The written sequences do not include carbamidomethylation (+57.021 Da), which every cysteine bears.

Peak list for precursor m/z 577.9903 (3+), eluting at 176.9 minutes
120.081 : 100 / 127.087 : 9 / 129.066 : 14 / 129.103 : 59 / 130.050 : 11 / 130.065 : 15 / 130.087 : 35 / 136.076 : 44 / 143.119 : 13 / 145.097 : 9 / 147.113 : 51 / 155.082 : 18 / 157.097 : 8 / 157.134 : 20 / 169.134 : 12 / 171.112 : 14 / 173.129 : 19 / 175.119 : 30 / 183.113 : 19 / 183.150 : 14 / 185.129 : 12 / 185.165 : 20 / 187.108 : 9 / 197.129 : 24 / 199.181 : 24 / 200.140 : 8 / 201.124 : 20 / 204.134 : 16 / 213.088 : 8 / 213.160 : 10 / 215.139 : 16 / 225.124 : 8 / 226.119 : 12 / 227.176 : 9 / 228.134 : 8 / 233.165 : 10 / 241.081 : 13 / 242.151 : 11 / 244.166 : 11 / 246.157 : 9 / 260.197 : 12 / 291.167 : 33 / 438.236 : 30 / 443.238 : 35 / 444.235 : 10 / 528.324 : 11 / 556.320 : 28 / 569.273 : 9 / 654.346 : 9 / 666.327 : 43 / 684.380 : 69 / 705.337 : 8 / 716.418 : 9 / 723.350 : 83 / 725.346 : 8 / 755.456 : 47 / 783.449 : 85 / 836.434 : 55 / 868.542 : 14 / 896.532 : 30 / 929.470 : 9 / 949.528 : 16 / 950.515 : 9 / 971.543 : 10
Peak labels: 120.08 = F immonium, 783.45 = b7, 723.35 = y7, 684.38 = b6, 129.10 = y1-H2O, 836.43 = y8, 147.11 = y1, 755.46 = a7, 666.33 = y6, 130.09 = y1-NH3, 443.24 = b4, 291.17 = y3, 438.24 = y4, 896.53 = b8, 556.32 = b5, 199.18 = internal IL-CO, 185.17 = internal VI-CO, 155.08 = internal GP, 949.53 = y9, 204.13 = y2, 171.11 = internal LG, 868.54 = a8, 143.12 = internal LG-CO, 242.15 = internal QI, 528.32 = a5, 213.16 = internal VI, 227.18 = internal IL, 187.11 = y2-NH3, 127.09 = internal GP-CO, 569.27 = y5, 228.13 = internal QV, 200.14 = internal QV-CO, 705.34 = y7-H2O
Peptide: TRGQIQVILGPMFSGK [confident, 99%]
Modifications: none
Chemical formula: C77H130N22O21S
Precursor mass error: -0.6 ppm
Share of listed intensity explained: 70%
Protein: Thymidine kinase, cytosolic (TK1, P04183)
Protein positions: 17-32
Observed mass: 1730.949 Da

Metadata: The sample is from Homo sapiens. The sample: material: cell line; strain: HEYA8. The protease used was trypsin. Ion dissociation was performed by HCD.